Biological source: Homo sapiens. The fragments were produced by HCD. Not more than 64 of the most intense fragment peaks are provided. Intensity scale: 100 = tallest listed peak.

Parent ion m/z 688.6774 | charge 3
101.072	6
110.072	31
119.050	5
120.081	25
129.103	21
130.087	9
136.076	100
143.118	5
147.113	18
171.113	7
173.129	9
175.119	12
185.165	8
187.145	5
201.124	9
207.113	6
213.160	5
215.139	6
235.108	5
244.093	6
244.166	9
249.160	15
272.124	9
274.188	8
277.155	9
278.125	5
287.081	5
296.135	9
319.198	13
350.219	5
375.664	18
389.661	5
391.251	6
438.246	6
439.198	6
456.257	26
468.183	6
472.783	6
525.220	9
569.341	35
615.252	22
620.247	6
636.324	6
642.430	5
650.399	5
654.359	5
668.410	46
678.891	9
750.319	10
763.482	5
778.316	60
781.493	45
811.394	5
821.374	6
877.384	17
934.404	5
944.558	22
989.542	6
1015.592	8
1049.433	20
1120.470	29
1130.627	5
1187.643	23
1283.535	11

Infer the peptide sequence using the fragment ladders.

A precursor at m/z 688.6774 with charge 3+ means a neutral mass of 2063.010 Da.

y-ion ladder, read starting at the C-terminus, from H2O plus a proton (19.018):
y1 147.113: +128.095 = K
y3 319.198: +172.085 = tentatively A + T, order unknown
y4 456.257: +137.059 = H
y5 569.341: +113.084 = L/I
y6 668.410: +99.069 = V
y7 781.493: +113.083 = L/I
y8 944.558: +163.065 = Y
y9 1015.592: +71.034 = A
y10 1130.627: +115.035 = D
y11 1187.643: +57.016 = G
The whole peptide (MH+) lies 876.37 above the last y ion, matching an unresolved gap

The b series goes from the N-terminus, and its starting value is a proton (1.007):
b 296.135: +295.128 = an unresolved gap
b 468.183: +172.048 = tentatively D + G, order unknown
b 615.252: +147.069 = F
b 778.316: +163.064 = Y
b 877.384: +99.068 = V
b 934.404: +57.020 = G
b 1049.433: +115.029 = D
b 1120.470: +71.037 = A
b 1283.535: +163.065 = Y

Reading, N- to C-terminus: <295.128><172.048>FYVGDAYLVLH<172.085>K (unresolved stretches are given as masses). Any L could be I.

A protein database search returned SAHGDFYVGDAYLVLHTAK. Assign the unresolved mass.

The gap of 295.128 is SAH, calculated 295.128.
The gap of 172.048 is GD, calculated 172.048.
The gap of 172.085 is TA, calculated 172.085.
Peptide mass: 2063.011 Da (calculated).

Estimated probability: 99%
Peak assignments:
147.113,y1
319.198,y3
456.257,y4
569.341,y5
668.410,y6
781.493,y7
391.251,y7(2+)
944.558,y8
472.783,y8(2+)
1015.592,y9
1130.627,y10
1187.643,y11
296.135,b3
468.183,b5
615.252,b6
778.316,b7
389.661,b7(2+)
877.384,b8
439.198,b8(2+)
934.404,b9
1049.433,b10
525.220,b10(2+)
1120.470,b11
1283.535,b12
129.103,y1-18
130.087,y1-17
201.124,y2-17
438.246,y4-18
650.399,y6-18
763.482,y7-18
278.125,b3-18
750.319,a7
185.165,int. LV-28
207.113,int. AY-28
213.160,int. LV
235.108,int. AY
244.093,int. GDA
249.160,int. YL-28
272.124,int. VGD
277.155,int. YL
350.219,int. VLH
110.072,H immonium
120.081,F immonium
136.076,Y immonium